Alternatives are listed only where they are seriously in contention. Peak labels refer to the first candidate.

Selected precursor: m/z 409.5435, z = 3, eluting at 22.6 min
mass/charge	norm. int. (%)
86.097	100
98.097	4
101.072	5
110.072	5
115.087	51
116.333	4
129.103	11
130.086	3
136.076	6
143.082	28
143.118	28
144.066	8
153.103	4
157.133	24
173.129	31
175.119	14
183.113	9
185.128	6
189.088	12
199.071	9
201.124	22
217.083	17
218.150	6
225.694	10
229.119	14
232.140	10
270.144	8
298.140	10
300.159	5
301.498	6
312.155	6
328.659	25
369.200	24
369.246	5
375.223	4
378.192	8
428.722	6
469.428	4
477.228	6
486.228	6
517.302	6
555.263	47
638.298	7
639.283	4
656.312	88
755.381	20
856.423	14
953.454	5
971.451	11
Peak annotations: 86.097 = imm. L/I | 110.072 = imm. H | 115.087 = a2+ | 143.082 = b2+ | 157.133 = AI-CO internal | 173.129 = TV-CO internal | 175.119 = y1+ | 183.113 = TV-H2O internal | 185.128 = AI internal | 189.088 = DT-CO internal | 199.071 = DT-H2O internal | 201.124 = TV internal | 217.083 = DT internal | 229.119 = ID internal | 232.140 = y2+ | 328.659 = y6++ | 369.200 = y3+ | 378.192 = y7++ | 428.722 = y8++ | 477.228 = y9-H2O++ | 486.228 = y9++ | 555.263 = y5+ | 638.298 = y6-H2O+ | 639.283 = y6-NH3+ | 656.312 = y6+ | 755.381 = y7+ | 856.423 = y8+ | 953.454 = y9-H2O+ | 971.451 = y9+
Best candidate: AAIDTVTGEHGR
Est. probability: 99%
Modifications: none | Chemical formula: C50H83N17O19 | Calculated mass: 1225.6051 Da | Error: +2.9 ppm | Matched intensity: 81% | Bonds covered: 9 of 11 | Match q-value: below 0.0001 | Precursor neutral mass: 1225.609 Da | Residues the ladder does not order: G8-E9

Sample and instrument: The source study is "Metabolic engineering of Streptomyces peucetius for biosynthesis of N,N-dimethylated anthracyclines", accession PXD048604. Organism(s): Streptomyces peucetius subsp. caesius. The proteins underwent trypsin digestion. Fragmentation by HCD; spectra measured on Q Exactive HF.